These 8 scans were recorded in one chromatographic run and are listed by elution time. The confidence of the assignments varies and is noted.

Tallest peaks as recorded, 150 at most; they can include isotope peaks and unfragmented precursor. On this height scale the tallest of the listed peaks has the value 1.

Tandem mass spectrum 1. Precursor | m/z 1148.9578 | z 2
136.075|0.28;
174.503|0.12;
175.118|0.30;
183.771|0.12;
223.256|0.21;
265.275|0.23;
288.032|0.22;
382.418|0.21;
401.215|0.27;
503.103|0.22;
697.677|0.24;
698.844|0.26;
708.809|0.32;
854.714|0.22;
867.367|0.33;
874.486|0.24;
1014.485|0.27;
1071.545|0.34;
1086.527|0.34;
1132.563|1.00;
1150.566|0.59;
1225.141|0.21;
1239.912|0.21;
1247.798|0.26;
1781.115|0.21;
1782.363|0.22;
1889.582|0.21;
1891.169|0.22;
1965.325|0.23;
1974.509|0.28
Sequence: unknown

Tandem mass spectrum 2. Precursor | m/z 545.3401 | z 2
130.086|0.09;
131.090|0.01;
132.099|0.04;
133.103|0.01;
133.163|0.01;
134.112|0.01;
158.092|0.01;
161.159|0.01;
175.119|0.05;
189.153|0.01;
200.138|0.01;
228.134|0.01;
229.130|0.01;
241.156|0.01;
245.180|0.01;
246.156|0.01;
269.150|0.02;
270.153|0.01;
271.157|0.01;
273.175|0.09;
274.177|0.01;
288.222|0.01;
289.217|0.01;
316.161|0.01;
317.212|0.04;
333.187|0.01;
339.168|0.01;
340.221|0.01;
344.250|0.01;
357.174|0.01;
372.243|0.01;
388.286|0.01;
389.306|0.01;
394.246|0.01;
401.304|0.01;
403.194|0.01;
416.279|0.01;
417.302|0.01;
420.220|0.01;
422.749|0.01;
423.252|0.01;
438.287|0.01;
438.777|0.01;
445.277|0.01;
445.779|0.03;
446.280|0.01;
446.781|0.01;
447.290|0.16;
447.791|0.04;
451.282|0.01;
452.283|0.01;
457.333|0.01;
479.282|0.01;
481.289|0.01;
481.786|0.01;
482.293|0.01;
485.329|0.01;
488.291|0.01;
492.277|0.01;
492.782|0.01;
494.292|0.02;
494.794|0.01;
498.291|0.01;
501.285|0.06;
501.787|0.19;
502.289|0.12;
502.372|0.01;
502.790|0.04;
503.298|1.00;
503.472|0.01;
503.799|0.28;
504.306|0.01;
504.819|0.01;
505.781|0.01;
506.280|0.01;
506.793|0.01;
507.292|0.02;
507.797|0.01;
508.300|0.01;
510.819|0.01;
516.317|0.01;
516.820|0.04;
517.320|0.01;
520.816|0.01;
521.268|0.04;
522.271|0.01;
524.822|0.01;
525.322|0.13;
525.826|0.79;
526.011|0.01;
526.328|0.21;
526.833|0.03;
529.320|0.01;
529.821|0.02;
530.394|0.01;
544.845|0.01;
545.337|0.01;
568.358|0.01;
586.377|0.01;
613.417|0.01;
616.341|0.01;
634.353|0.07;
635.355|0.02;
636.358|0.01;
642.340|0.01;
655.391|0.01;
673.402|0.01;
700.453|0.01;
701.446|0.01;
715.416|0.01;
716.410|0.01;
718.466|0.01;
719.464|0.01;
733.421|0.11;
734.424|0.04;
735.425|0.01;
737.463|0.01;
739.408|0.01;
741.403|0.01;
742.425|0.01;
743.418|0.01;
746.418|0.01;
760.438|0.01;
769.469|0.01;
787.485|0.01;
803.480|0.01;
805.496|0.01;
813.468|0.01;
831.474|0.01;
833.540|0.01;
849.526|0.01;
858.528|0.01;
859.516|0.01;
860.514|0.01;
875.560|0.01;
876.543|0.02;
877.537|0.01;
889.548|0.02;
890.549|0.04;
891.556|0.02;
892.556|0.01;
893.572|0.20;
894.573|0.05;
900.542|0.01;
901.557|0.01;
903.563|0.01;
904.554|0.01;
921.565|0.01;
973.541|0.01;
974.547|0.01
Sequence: not identified

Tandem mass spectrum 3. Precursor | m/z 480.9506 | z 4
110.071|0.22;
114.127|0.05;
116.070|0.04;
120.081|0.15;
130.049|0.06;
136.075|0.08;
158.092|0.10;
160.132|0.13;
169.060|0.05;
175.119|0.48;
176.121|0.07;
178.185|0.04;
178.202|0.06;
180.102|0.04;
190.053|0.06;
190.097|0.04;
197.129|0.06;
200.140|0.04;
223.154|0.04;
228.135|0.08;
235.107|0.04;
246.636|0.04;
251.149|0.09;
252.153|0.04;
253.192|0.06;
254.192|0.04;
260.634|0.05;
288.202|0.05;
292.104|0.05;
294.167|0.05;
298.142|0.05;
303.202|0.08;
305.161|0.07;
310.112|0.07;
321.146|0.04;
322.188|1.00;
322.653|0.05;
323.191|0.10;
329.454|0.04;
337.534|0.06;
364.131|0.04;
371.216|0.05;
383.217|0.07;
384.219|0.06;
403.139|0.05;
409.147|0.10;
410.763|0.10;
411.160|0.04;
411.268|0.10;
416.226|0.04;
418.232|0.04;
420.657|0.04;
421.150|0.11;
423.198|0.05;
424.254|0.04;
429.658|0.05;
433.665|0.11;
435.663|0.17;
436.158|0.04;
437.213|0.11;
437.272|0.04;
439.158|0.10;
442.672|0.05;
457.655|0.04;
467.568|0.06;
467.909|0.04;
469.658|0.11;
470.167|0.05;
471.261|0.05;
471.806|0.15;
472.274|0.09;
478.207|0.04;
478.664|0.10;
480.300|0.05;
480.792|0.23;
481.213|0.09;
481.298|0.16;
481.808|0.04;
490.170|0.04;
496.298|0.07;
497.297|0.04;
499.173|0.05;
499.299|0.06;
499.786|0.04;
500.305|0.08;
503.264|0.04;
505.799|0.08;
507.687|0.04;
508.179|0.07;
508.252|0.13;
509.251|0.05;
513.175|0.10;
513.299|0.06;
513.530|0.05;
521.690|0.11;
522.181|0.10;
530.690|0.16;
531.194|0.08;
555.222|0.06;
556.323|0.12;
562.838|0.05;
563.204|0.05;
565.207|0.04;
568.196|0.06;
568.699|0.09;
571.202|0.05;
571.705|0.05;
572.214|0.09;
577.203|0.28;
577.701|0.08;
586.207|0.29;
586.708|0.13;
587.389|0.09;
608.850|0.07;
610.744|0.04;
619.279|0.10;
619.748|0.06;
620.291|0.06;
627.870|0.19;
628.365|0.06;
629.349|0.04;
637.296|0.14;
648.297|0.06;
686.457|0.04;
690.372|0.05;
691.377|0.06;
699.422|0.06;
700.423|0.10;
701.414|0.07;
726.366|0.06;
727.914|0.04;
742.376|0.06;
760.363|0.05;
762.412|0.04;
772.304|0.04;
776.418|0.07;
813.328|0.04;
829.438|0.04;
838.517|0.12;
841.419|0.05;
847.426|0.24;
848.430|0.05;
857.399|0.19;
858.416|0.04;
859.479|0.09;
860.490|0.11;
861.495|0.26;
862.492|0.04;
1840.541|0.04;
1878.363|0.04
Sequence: no confident match

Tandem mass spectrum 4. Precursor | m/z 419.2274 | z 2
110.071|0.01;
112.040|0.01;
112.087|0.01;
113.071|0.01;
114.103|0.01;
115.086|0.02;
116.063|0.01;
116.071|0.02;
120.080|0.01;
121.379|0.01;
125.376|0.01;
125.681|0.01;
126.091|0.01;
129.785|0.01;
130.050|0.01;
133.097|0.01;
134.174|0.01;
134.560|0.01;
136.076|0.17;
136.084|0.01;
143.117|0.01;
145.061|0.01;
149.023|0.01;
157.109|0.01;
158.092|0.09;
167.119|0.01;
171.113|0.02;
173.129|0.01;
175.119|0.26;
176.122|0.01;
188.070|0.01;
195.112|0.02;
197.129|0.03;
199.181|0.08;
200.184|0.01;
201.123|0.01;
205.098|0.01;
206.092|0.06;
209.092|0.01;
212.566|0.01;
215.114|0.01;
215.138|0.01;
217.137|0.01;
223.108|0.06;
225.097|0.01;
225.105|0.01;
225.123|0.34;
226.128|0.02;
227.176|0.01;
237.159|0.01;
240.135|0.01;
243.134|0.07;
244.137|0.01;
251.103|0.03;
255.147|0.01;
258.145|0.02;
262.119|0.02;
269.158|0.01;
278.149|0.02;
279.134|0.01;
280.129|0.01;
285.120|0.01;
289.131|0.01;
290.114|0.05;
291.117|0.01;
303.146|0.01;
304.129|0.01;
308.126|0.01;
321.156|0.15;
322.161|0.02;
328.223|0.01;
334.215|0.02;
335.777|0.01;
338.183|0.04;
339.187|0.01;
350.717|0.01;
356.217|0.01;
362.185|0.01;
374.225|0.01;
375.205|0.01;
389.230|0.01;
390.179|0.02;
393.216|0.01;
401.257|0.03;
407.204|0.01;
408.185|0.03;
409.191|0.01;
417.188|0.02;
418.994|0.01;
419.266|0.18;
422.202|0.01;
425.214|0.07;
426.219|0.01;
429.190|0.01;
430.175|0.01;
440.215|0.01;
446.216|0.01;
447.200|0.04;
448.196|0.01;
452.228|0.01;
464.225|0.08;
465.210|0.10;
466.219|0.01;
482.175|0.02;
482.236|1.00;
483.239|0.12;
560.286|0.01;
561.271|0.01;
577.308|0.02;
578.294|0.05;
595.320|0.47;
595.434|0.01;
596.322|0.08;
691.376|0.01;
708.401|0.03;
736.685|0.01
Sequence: [Acetyl]-SLLGSYR
Confidence: near certain, 98%
Intensity explained: 80%
Cleavages seen: 6 of 6
Species: Mus musculus
Fragment annotation: y1 = 175.119, y2 = 338.183, y3 = 425.214, y4 = 482.236, y5 = 595.320, y6 = 708.401, b1 = 130.050, b2 = 243.134, b3 = 356.217, y1-H2O = 157.109, y1-NH3 = 158.092, y2-NH3 = 321.156, y3-H2O = 407.204, y3-NH3 = 408.185, y4-H2O = 464.225, y4-NH3 = 465.210, y5-H2O = 577.308, y5-NH3 = 578.294, y6-NH3 = 691.376, b2-H2O = 225.123, a2 = 215.138, a3 = 328.223, int LG-CO = 143.117, int GS = 145.061, int LG = 171.113, int LL-CO = 199.181, int SY-CO = 223.108, int LL = 227.176, int LGS-H2O = 240.135, int SY = 251.103, int LGS = 258.145, int GSY-H2O = 290.114, int GSY = 308.126, immonium R-NH3 = 112.087, immonium Y = 136.076, y1 13C = 176.122, int LL-CO 13C = 200.184, b2-H2O 13C = 226.128, b2 13C = 244.137, int GSY-H2O 13C = 291.117, y2-NH3 13C = 322.161, y2 13C = 339.187, y3-NH3 13C = 409.191, y3 13C = 426.219, y4 13C = 483.239, y5 13C = 596.322

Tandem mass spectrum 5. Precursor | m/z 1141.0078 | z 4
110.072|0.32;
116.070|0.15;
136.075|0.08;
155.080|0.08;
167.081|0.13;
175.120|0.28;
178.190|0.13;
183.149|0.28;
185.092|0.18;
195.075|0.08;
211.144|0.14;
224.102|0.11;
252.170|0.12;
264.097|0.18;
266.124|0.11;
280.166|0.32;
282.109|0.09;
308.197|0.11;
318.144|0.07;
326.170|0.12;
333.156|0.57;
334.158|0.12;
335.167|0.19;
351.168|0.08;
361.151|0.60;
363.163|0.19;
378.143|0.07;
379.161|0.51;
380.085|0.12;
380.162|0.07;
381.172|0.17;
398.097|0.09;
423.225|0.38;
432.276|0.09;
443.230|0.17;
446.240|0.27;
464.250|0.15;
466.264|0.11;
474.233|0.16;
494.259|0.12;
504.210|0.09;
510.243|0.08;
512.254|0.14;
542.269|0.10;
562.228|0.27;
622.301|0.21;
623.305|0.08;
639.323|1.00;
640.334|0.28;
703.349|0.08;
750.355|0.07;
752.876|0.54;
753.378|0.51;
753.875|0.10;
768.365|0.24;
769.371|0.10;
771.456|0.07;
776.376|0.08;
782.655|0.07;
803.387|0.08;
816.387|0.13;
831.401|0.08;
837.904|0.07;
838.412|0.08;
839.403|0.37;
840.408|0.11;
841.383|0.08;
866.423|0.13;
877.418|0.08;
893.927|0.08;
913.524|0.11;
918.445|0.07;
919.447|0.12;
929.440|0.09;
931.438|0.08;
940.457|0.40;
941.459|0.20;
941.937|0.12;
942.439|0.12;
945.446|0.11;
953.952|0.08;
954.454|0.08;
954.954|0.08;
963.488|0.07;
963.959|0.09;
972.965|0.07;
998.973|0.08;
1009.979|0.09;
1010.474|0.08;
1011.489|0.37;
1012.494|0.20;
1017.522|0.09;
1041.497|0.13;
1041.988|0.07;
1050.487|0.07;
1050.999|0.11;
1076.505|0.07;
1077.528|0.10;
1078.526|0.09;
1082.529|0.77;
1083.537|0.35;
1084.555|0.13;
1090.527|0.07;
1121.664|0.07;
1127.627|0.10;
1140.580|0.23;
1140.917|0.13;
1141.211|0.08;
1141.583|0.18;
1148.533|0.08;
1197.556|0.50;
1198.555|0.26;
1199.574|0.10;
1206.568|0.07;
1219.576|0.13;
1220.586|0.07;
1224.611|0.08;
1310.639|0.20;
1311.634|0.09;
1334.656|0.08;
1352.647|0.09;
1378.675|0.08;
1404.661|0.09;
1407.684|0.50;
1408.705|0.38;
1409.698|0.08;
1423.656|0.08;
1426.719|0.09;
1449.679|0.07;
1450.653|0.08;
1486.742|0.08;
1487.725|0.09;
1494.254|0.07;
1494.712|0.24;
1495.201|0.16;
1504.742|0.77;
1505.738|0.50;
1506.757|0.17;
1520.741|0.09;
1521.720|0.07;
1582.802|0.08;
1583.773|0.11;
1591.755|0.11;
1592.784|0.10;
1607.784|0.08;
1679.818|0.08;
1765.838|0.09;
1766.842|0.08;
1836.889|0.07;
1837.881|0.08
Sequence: no reliable match

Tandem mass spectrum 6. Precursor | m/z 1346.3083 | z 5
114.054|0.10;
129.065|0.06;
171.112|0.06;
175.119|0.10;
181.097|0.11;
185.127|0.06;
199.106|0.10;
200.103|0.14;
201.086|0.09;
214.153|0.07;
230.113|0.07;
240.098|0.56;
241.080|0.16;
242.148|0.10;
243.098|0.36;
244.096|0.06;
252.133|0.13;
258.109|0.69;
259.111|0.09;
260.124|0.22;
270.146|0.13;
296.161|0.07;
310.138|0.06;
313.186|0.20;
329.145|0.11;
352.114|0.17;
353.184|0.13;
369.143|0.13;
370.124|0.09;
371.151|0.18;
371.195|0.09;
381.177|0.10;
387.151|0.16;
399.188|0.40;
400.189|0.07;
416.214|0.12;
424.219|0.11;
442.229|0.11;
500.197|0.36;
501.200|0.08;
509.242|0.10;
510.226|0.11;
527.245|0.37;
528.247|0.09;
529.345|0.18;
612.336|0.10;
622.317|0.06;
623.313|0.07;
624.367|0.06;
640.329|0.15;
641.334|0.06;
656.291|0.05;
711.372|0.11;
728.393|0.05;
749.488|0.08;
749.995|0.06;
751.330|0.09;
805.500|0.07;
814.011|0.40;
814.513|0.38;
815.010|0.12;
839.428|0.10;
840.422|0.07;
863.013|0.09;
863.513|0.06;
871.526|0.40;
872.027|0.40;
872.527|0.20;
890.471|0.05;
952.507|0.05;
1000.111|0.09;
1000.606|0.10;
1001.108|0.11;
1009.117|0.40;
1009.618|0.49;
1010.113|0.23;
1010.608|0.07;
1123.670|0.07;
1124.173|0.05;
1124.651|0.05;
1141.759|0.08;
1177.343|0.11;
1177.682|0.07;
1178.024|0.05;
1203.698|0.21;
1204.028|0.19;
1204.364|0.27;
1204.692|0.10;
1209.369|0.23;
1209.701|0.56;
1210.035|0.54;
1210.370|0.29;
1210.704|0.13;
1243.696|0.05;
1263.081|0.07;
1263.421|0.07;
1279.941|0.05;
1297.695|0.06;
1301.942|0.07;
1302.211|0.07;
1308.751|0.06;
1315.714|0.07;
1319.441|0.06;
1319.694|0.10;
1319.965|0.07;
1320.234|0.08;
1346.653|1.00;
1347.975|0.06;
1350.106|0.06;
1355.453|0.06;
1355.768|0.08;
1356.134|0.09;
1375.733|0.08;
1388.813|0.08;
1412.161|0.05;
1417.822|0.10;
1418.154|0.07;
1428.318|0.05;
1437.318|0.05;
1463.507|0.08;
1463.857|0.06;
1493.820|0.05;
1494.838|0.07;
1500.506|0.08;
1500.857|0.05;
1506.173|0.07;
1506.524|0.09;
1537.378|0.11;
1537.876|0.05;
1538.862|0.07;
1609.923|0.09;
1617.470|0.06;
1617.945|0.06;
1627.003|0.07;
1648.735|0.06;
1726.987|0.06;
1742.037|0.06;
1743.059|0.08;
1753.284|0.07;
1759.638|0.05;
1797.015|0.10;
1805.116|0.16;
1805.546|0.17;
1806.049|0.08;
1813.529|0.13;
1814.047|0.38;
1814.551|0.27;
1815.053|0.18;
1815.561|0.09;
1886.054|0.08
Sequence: no confident match

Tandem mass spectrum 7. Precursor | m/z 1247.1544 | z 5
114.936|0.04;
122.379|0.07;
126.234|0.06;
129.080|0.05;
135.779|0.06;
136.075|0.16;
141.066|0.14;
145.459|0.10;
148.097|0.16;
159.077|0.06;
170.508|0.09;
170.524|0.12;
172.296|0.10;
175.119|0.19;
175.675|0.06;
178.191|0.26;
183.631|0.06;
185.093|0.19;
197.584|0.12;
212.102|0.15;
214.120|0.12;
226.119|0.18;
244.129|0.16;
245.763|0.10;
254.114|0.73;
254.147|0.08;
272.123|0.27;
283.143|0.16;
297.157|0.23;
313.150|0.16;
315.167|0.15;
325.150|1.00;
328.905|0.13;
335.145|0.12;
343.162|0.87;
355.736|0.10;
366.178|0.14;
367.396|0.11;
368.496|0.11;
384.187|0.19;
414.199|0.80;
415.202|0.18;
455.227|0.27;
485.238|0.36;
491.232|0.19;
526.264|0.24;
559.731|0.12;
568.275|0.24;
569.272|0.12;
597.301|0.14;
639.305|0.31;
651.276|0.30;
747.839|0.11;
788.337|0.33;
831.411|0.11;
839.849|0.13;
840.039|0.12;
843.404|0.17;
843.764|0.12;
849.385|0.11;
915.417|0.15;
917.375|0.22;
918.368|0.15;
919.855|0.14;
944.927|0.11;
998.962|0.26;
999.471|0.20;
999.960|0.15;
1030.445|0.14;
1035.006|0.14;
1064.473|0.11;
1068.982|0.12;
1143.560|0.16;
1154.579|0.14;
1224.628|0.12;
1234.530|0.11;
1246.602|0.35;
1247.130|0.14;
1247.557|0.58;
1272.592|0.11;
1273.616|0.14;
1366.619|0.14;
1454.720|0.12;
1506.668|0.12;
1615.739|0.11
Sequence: no reliable match

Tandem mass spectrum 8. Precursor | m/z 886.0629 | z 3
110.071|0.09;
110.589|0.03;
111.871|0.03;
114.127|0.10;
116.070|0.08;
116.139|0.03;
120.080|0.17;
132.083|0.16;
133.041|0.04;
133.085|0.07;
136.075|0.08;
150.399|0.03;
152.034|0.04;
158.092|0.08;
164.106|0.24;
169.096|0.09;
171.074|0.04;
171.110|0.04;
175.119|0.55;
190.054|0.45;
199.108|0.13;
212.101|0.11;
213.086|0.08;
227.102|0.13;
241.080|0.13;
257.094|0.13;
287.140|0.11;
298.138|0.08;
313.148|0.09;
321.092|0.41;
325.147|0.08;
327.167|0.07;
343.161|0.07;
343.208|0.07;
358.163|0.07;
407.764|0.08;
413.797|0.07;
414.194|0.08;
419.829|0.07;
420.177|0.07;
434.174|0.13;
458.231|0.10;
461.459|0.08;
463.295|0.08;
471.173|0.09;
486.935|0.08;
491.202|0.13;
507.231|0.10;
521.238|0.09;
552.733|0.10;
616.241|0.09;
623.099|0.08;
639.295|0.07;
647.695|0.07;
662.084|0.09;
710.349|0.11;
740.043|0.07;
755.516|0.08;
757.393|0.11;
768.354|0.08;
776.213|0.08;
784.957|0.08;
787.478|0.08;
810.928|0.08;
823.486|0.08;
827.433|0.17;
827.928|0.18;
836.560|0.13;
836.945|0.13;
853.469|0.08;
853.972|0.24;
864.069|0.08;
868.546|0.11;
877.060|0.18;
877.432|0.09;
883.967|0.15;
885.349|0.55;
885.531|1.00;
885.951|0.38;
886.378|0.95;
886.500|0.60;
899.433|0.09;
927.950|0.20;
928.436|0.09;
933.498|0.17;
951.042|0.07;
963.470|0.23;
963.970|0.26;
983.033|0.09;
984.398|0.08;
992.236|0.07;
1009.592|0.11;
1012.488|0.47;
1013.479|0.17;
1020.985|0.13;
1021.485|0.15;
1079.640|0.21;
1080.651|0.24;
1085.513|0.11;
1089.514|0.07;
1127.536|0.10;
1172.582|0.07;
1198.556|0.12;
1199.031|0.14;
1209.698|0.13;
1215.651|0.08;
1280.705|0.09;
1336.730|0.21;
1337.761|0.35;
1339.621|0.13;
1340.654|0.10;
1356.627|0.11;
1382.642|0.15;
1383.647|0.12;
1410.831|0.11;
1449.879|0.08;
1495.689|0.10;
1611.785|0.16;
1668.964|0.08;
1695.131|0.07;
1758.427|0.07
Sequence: [Acetyl]-M[Oxidation]APEEDAGGEVLGGSFWEAGNYRR
Confidence: very likely, 90%
Intensity explained: 19%
Cleavages seen: 8 of 23
Species: Mus musculus
Fragment annotation: y1 = 175.119, y14 = 1611.785, y16++ = 899.433, y17++ = 927.950, y18++ = 963.470, y19++ = 1020.985, y20++ = 1085.513, b1 = 190.054, y1-NH3 = 158.092, y12-NH3 = 1382.642, y13-NH3 = 1495.689, int APE = 298.138, int GGEV = 343.161, int PEED = 471.173, immonium F = 120.080, immonium Y = 136.075, y18++ 13C = 963.970, y19++ 13C = 1021.485, y12-NH3 13C = 1383.647

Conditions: The sample under study is from Mus musculus. The study asks which neuronal proteins are proteolytically processed during glutamate-induced excitotoxicity, using N-terminomics (TAILS) on cultured mouse cortical neurons. Untreated neurons and neurons treated with 100 µM glutamate, with or without 20 µM calpeptin, for 30 or 240 min were differentially dimethyl-labelled and combined 1:1, in three biological replicates. These runs appear to be fractions of a calpeptin plus glutamate, 240 min, replicate 3 mix. The sample: strain: C57BL/6; material: primary cortical neurons (embryonic, 7 days in vitro); medium: neurobasal medium with B27; extract: N-terminal peptide enrichment (TAILS); fraction: fraction 1. Digestion of the proteins employed trypsin. Run on LTQ Orbitrap, fragmented with HCD.